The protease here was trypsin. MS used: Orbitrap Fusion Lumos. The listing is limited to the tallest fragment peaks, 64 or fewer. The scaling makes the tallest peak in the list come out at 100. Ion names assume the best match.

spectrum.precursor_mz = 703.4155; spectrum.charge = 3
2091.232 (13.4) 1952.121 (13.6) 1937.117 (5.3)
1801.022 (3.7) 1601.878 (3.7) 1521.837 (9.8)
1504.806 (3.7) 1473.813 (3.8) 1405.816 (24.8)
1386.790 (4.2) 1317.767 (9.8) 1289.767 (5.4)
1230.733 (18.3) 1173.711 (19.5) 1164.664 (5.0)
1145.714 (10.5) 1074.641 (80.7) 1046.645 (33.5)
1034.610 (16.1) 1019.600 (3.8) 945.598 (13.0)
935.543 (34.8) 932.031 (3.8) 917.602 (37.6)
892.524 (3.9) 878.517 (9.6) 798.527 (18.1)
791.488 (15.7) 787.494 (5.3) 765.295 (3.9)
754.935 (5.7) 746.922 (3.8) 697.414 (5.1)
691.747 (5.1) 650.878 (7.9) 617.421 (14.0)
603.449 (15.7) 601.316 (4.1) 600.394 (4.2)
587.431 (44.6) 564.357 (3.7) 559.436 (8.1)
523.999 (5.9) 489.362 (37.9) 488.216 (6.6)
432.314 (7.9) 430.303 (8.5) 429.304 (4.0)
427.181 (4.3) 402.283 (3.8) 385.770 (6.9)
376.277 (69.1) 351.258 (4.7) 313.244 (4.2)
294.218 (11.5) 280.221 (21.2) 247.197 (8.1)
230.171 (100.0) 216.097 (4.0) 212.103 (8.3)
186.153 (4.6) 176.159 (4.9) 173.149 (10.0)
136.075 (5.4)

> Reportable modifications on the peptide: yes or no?
Yes, the peptide bears a TMT 6/10/11-plex tag on the N-terminus, a TMT 6/10/11-plex tag on K1 and a TMT 6/10/11-plex tag on K13.

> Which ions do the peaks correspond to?
376.277 y(1) +K[TMT6plex], 489.362 y(2) +L, 617.421 y(3) +Q, 791.488 y(5) +SS, 878.517 y(6) +S, 935.543 y(7) +G, 1034.610 y(8) +V, 587.431 b(1) +[TMT6plex]-K[TMT6plex], 294.218 b(1) 2+, 798.527 b(3) +PN, 945.598 b(4) +F, 1074.641 b(5) +E, 1173.711 b(6) +V, 1230.733 b(7) +G, 1317.767 b(8) +S, 600.394 y(3)-NH3, 1504.806 y(12)-NH3, 650.878 b(8)-NH3 2+, 1386.790 b(9)-H2O, 1473.813 b(10)-H2O, 1601.878 b(11)-H2O, 559.436 a(1), 917.602 a(4), 1046.645 a(5), 1145.714 a(6), 1289.767 a(8), 697.414 prec-H2O 3+, 212.103 internal-PN, 216.097 internal-SQ, 488.216 internal-PNFE, 230.171 whole tag

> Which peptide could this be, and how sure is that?
[TMT6plex]-K[TMT6plex]PNFEVGSSSQLK[TMT6plex] (almost certain)

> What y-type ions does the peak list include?
y1, y2, y3, y5, y6, y7 and y8.

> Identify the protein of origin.
Anamorsin (CIAPIN1, A0A8C0M6X1), residues 166 to 178; the same sequence is also encoded elsewhere (other genes: 2).

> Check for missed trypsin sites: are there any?
No site was missed.